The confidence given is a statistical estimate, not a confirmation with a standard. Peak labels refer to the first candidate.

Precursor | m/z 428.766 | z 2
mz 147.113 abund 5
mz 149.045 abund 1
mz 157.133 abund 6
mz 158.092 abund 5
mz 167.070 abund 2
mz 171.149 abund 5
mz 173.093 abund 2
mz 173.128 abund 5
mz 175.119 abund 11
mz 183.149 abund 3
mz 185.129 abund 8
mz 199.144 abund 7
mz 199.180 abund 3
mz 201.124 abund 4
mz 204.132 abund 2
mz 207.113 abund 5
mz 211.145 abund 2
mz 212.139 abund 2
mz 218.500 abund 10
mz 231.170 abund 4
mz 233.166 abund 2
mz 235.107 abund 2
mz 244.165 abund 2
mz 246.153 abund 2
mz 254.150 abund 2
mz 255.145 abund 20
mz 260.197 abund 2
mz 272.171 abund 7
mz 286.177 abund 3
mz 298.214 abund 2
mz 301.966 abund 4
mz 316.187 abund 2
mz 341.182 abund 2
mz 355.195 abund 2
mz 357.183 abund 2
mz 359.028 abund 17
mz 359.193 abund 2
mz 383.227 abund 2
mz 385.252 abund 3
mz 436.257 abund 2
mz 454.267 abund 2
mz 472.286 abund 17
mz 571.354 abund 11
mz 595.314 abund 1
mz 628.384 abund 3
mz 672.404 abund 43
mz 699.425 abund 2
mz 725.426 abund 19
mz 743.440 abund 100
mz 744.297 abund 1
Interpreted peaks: 175.119 y1 +R; 672.404 y6; 743.440 y7 +A; 185.129 b2 +LA; 298.214 b3 +L; 385.252 b4 +S; 472.286 b5 +S; 158.092 y1-NH3; 725.426 y7-H2O; 454.267 b5-H2O; 157.133 a2; 173.128 int(LS-CO); 183.149 int(PL-CO); 201.124 int(LS); 211.145 int(PL); 359.193 int(ALSS)
Potential peptides:
- LALSSPLR - 95%
PTMs: none | Calculated monoisotopic mass: 855.5178 Da | Intensity explained: 62% | Bond coverage: 6 of 7 | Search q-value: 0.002 | Source protein: Putative insulin-like growth factor 2 antisense gene protein (IGF2-AS, Q6U949) | Location: 103-110 | Residues whose order the peaks leave open: P6-L7

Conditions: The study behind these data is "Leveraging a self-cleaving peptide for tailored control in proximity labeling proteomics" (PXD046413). The origin of the sample is Homo sapiens. Recorded for this sample: material: cells; extract: streptavidin pull-down of biotinylated proteins. The digestion used trypsin. Instrument: Q Exactive HF. Where isotope peaks gave a fragment's charge, it was converted to its singly charged m/z.